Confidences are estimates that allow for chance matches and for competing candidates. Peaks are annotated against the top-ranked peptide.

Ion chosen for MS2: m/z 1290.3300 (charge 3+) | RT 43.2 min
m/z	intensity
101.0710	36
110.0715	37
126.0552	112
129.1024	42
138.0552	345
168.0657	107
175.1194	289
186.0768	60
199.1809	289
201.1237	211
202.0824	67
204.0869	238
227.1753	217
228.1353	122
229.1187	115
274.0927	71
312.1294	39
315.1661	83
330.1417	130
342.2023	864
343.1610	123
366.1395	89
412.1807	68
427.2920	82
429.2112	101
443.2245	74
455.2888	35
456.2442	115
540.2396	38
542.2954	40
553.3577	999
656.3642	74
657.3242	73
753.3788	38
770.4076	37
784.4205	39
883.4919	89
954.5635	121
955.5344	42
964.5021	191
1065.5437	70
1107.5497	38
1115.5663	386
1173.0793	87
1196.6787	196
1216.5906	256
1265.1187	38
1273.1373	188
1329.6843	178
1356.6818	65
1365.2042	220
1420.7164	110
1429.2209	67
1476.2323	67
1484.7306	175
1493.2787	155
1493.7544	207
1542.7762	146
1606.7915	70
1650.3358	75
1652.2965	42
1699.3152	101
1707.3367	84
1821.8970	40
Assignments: Q immonium 101.0710; H immonium 110.0715; y1 175.1194; a2 199.1809; LS internal 201.1237; NS internal 202.0824; b2 227.1753; IN internal 228.1353; LD internal 229.1187; NSQ-H2O internal 312.1294; INS internal 315.1661; NSQ internal 330.1417; b3 342.2023; DIN internal 343.1610; a4 427.2920; NSQV internal 429.2112; INSQ internal 443.2245; b4 455.2888; LDIN internal 456.2442; y9^2 542.2954; y4 553.3577; b6 656.3642; b7 784.4205; b8 883.4919; y8 954.5635; y16^2 964.5021; y19^2 1115.5663; y20^2 1173.0793; y10 1196.6787; y21^2 1216.5906; y22^2 1273.1373; y23^2 1329.6843; y24-NH3^2 1356.6818; y24^2 1365.2042; y25-NH3^2 1420.7164; y25^2 1429.2209; b27-NH3^2 1484.7306; y26^2 1493.2787; y27^2 1542.7762; y29^2 1650.3358; y30^2 1707.3367
First choice: ILDINSQVQQALLSDTSNPAYREDIEASKDHLKR isolated at M+1
Assignment confidence: strong
Theoretical neutral mass: 3866.9763 Da; Share of listed intensity explained: 77%; Neutral mass: 3867.968 Da (M+1 peak)

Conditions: The sample derives from Homo sapiens. Conditions of this sample: material: ejaculated spermatozoa. Protease: trypsin. The experiment used HCD for fragmentation.